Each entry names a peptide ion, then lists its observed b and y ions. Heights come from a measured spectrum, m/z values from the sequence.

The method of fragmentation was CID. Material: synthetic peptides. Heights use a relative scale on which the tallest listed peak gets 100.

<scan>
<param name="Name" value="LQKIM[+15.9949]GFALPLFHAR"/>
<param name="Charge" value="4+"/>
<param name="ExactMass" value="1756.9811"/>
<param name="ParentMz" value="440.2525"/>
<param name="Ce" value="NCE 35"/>
<mz>506.287 370.714 548.973 530.283 509.791 740.420 383.215 564.819 242.150 242.168 462.774 265.645 427.256 453.249 425.894 643.367 558.318 463.588 246.156 192.111 905.491 536.309 694.879 504.951 614.860 417.731 528.630 638.337 792.442 315.686 688.394 175.119 483.329 344.197 285.173 1018.575 247.478 630.364 924.541 758.927 853.504 322.187 177.433 308.852 687.386 1115.628 834.454 128.410 1228.712 215.127</mz>
<intensity>100 50 48 26 19 17 16 10 9 9 7 7 6 6 5 5 5 5 5 4 4 3 3 3 3 2 2 2 1 1 1 1 1 1 1 1 1 1 1 1 1 1 1 1 1 1 1 1 1 1</intensity>
<assignment>"y13(3+)" "y6(2+)" "y14(3+)" "y4" "b9(2+)" "y6" "y3" "y10(2+)" "b2" "b4(2+)" "y8(2+)" "y4(2+)" "y7(2+)" "b8(2+)" "y11(3+)" "y5" "b10(2+)" "y12(3+)" "y2" "y3(2+)" "b8" "y9(2+)" "y12(2+)" "b13(3+)" "b11(2+)" "b7(2+)" "b14(3+)" "y11(2+)" "b14(2+)" "b5(2+)" "b12(2+)" "y1" "b4" "b6(2+)" "y7(3+)" "b9" "y6(3+)" "b5" "y8" "y13(2+)" "y7" "y5(2+)" "y4(3+)" "y8(3+)" "b6" "b10" "b7" "y3(3+)" "b11" "y5(3+)"</assignment>
</scan>

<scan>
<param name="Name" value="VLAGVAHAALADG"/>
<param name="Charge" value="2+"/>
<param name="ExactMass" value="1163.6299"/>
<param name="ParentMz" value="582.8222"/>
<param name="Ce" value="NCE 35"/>
<mz>545.306 903.541 974.578 487.793 790.457 452.274 952.485 725.358 375.187 262.103 191.066 476.746 440.287 881.448 213.160 654.321 719.420 284.197 395.732 511.324 824.426 341.218 517.262 533.288 648.383 441.227 446.225 1065.569 1089.605 360.214</mz>
<intensity>100 54 51 45 35 23 22 16 14 12 11 9 8 7 6 3 3 3 3 3 2 2 2 2 2 2 1 1 1 1</intensity>
<assignment>"b12(2+)" "b10" "b11" "b11(2+)" "b9" "b10(2+)" "y11" "y8" "y4" "y3" "y2" "y11(2+)" "b5" "y10" "b2" "y7" "b8" "b3" "b9(2+)" "b6" "y9" "b4" "y6" "y12(2+)" "b7" "y10(2+)" "y5" "y12" "b12" "b8(2+)"</assignment>
</scan>

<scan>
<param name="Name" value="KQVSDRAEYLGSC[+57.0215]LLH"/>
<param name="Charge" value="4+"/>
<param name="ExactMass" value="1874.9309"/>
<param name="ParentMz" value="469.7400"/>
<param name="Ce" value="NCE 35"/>
<mz>539.270 595.812 445.561 624.323 457.738 542.276 156.077 686.329 382.245 343.668 315.157 416.551 498.905 546.263 667.839 269.161 629.308 271.641 481.742 583.286 536.600 397.544 400.210 558.288 747.854 574.294 581.782 659.832 356.229 443.261 810.396 393.217 357.698 262.480 804.396 440.224 257.161 359.849 507.577 279.648 222.134 914.469 785.426 191.626 714.389 799.413 860.938 1091.519 178.618 717.346 1247.638</mz>
<intensity>100 56 34 33 26 21 19 19 18 18 16 14 10 9 8 8 8 8 7 6 6 5 5 4 4 4 4 4 3 3 2 2 2 2 1 1 1 1 1 1 1 1 1 1 1 1 1 1 1 1 1</intensity>
<assignment>"b9(2+)" "b10(2+)" "b12(3+)" "b11(2+)" "b8(2+)" "y4" "y1" "y6" "y3" "y6(2+)" "y5(2+)" "b11(3+)" "b13(3+)" "y9(2+)" "b12(2+)" "y2" "y5" "y4(2+)" "y8(2+)" "y15(3+)" "b14(3+)" "b10(3+)" "y7(2+)" "b5" "b13(2+)" "b15(3+)" "y10(2+)" "y11(2+)" "b3" "b4" "y14(2+)" "b7(2+)" "b6(2+)" "b7(3+)" "b14(2+)" "y11(3+)" "b2" "b9(3+)" "y13(3+)" "b5(2+)" "b4(2+)" "b8" "b7" "y3(2+)" "b6" "y7" "b15(2+)" "y9" "b3(2+)" "y12(2+)" "b11"</assignment>
</scan>

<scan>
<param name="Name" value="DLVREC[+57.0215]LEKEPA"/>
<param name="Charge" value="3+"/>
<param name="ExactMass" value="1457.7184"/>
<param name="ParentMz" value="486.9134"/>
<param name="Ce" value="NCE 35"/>
<mz>615.811 636.816 566.277 229.118 573.288 443.726 444.245 187.108 387.184 686.372 685.343 328.187 773.361 508.247 343.690 572.295 423.705 613.330 316.150 886.445 287.148 242.648 307.169 1015.488 672.353 846.403 975.445 1143.583</mz>
<intensity>100 46 21 18 17 16 16 6 6 6 5 4 3 3 3 2 2 2 2 1 1 1 1 1 1 1 1 1</intensity>
<assignment>"y10(2+)" "b10(2+)" "y9(2+)" "b2" "y5" "b7(2+)" "y4" "y2" "b6(2+)" "y6" "b11(2+)" "b3" "b6" "b8(2+)" "y6(2+)" "b9(2+)" "y7(2+)" "b5" "y3" "b7" "y5(2+)" "b4(2+)" "b5(2+)" "b8" "y11(2+)" "y7" "y8" "b9"</assignment>
</scan>

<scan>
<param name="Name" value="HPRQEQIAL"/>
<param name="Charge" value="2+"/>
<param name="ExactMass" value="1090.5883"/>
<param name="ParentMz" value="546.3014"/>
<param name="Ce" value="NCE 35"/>
<mz>480.754 445.236 388.694 954.537 477.772 857.484 235.119 776.380 889.464 648.321 203.139 519.279 444.282 316.223 701.383 960.501 391.220 324.664 260.143 573.324 429.246</mz>
<intensity>100 67 26 15 10 9 8 7 5 4 3 2 2 2 1 1 1 1 1 1 1</intensity>
<assignment>"b8(2+)" "b7(2+)" "b6(2+)" "y8" "y8(2+)" "y7" "b2" "b6" "b7" "b5" "y2" "b4" "y4" "y3" "y6" "b8" "b3" "b5(2+)" "b4(2+)" "y5" "y7(2+)"</assignment>
</scan>

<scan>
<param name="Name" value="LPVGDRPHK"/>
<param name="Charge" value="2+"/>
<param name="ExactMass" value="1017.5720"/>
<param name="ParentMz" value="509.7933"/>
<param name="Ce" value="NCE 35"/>
<mz>453.251 709.374 537.326 808.442 482.261 872.474 436.741 404.725 211.144 638.362 310.213 381.224 652.353 905.495 367.234 147.113 355.191 735.415 284.172 368.211 326.680</mz>
<intensity>100 26 25 23 23 17 12 11 8 7 5 4 4 3 1 1 1 1 1 1 1</intensity>
<assignment>"y8(2+)" "y6" "y4" "y7" "b5" "b8" "b8(2+)" "y7(2+)" "b2" "b6" "b3" "y3" "y5" "y8" "b4" "y1" "y6(2+)" "b7" "y2" "b7(2+)" "y5(2+)"</assignment>
</scan>

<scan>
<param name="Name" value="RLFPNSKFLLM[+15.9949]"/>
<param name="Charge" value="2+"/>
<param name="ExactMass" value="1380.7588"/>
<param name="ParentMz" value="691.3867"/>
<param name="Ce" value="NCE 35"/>
<mz>417.261 608.864 843.484 1103.636 552.322 990.552 628.357 715.389 279.137 539.290 1216.720 495.780 965.512 270.192 392.221 667.385 514.314 754.417 868.460 422.245 1112.581 1225.665 334.196 358.198 483.260 613.336 434.733</mz>
<intensity>100 55 55 46 36 32 30 28 27 23 16 15 14 9 8 6 5 4 2 2 2 2 1 1 1 1 1</intensity>
<assignment>"b3" "b10(2+)" "b7" "b9" "b9(2+)" "b8" "b5" "b6" "y2" "y4" "b10" "b8(2+)" "y8" "b2" "y3" "y5" "b4" "y6" "y7" "b7(2+)" "y9" "y10" "y5(2+)" "b6(2+)" "y8(2+)" "y10(2+)" "y7(2+)"</assignment>
</scan>

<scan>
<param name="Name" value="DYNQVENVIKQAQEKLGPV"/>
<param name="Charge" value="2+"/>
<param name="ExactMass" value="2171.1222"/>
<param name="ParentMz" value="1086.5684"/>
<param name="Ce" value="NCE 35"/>
<mz>950.992 1029.055 969.536 979.503 1028.029 962.421 841.478 826.473 1210.715 1097.631 1659.797 513.340 1402.696 1331.659 830.402 947.523 1423.827 1530.755 1552.869 1075.505 749.310 890.502 765.881 863.353 521.199 894.450 770.441 620.267 1309.784 642.382 1651.938 1203.600 1787.892 701.852 602.304 666.333 776.938 712.417 655.396 1957.998 393.140 549.319 385.245 1900.976</mz>
<intensity>100 73 71 44 36 31 25 21 19 18 18 15 15 13 13 13 11 10 10 8 8 7 7 7 6 6 6 5 5 5 5 4 4 4 4 3 3 2 2 2 2 1 1 1</intensity>
<assignment>"b16(2+)" "y18(2+)" "y9" "b17(2+)" "b18(2+)" "b8" "y8" "y15(2+)" "y11" "y10" "b14" "y5" "b12" "b11" "b14(2+)" "y17(2+)" "y13" "b13" "y14" "b9" "b6" "y16(2+)" "b13(2+)" "b7" "b4" "b15(2+)" "y7" "b5" "y12" "y6" "y15" "b10" "b15" "b12(2+)" "b10(2+)" "b11(2+)" "y14(2+)" "y13(2+)" "y12(2+)" "b17" "b3" "y10(2+)" "y4" "b16"</assignment>
</scan>

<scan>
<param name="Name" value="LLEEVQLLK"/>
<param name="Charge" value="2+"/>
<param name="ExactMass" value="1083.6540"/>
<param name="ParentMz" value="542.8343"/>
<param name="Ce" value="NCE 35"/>
<mz>858.493 227.175 938.556 729.451 501.340 600.408 373.281 825.472 485.261 486.292 971.577 356.218 584.329 712.388 260.197 429.750 300.708</mz>
<intensity>100 22 18 17 10 9 7 6 5 5 5 5 5 4 4 3 1</intensity>
<assignment>"y7" "b2" "b8" "y6" "y4" "y5" "y3" "b7" "b4" "y8(2+)" "y8" "b3" "b5" "b6" "y2" "y7(2+)" "y5(2+)"</assignment>
</scan>

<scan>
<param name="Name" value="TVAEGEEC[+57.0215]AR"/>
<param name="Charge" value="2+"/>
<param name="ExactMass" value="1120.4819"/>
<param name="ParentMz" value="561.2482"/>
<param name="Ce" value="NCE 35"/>
<mz>921.373 461.190 721.293 201.123 850.336 535.229 401.203 272.160 664.272 406.187 510.724 587.267 716.310 876.340 947.378 458.225 246.156 175.119 425.672 1020.441 332.640</mz>
<intensity>100 61 51 27 27 16 16 9 9 9 7 4 4 4 4 2 2 2 1 1 1</intensity>
<assignment>"y8" "y8(2+)" "y6" "b2" "y7" "y4" "b4" "b3" "y5" "y3" "y9(2+)" "b6" "b7" "b8" "b9" "b5" "y2" "y1" "y7(2+)" "y9" "y5(2+)"</assignment>
</scan>

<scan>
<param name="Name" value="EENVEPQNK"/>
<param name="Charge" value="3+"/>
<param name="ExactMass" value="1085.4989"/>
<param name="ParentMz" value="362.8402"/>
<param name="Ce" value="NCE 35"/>
<mz>486.267 389.214 261.156 479.235 147.113 472.204 308.158 357.693 698.299 414.714 259.092 373.135 826.358 131.081 195.111 615.310 601.246 714.378 828.421</mz>
<intensity>100 34 18 14 10 8 3 2 2 2 2 2 2 1 1 1 1 1 1</intensity>
<assignment>"y4" "y3" "y2" "y8(2+)" "y1" "b4" "y5(2+)" "y6(2+)" "b6" "y7(2+)" "b2" "b3" "b7" "y2(2+)" "y3(2+)" "y5" "b5" "y6" "y7"</assignment>
</scan>

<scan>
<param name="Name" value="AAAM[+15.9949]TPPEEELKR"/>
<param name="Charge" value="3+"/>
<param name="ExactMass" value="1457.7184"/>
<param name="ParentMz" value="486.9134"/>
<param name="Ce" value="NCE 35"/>
<mz>658.829 549.793 623.311 499.269 462.202 361.154 416.298 214.119 337.695 450.743 694.348 143.081 175.119 642.811 656.307 545.341 785.350 997.531 303.214 900.479 674.383 559.254 273.174 1043.435 914.392 803.426</mz>
<intensity>100 72 70 44 11 10 9 7 7 7 4 3 2 2 2 2 2 1 1 1 1 1 1 1 1 1</intensity>
<assignment>"y11(2+)" "y9(2+)" "y10(2+)" "y8(2+)" "b5" "b4" "y3" "b3" "y5(2+)" "y7(2+)" "y12(2+)" "b2" "y1" "b12(2+)" "b7" "y4" "b8" "y8" "y2" "y7" "y5" "b6" "y4(2+)" "b10" "b9" "y6"</assignment>
</scan>

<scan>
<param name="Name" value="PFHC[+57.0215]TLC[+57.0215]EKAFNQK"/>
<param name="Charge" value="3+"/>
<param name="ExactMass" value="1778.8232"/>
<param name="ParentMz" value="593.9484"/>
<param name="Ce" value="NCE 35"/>
<mz>768.358 512.748 699.829 841.893 607.320 817.366 536.283 619.814 735.415 245.128 382.187 753.337 622.781 756.350 1045.423 696.315 864.457 569.290 542.218 523.215 916.380 643.266 368.211 1024.488 458.694 389.214 378.679 275.171 432.732 1238.620 322.136 1137.572 1173.518 304.164 1244.555 195.111 1398.650 1505.666 271.613</mz>
<intensity>100 89 44 18 12 9 7 7 6 5 5 5 5 4 4 3 3 3 3 3 3 3 2 2 2 2 1 1 1 1 1 1 1 1 1 1 1 1 1</intensity>
<assignment>"y12(2+)" "y8(2+)" "y11(2+)" "y13(2+)" "y5" "b13(2+)" "y4" "y10(2+)" "y6" "b2" "b3" "b12(2+)" "b10(2+)" "b6" "b8" "b11(2+)" "y7" "y9(2+)" "b4" "b8(2+)" "b7" "b5" "y6(2+)" "y8" "b7(2+)" "y3" "b6(2+)" "y2" "y7(2+)" "y10" "b5(2+)" "y9" "b9" "y5(2+)" "b10" "y3(2+)" "y11" "b12" "b4(2+)"</assignment>
</scan>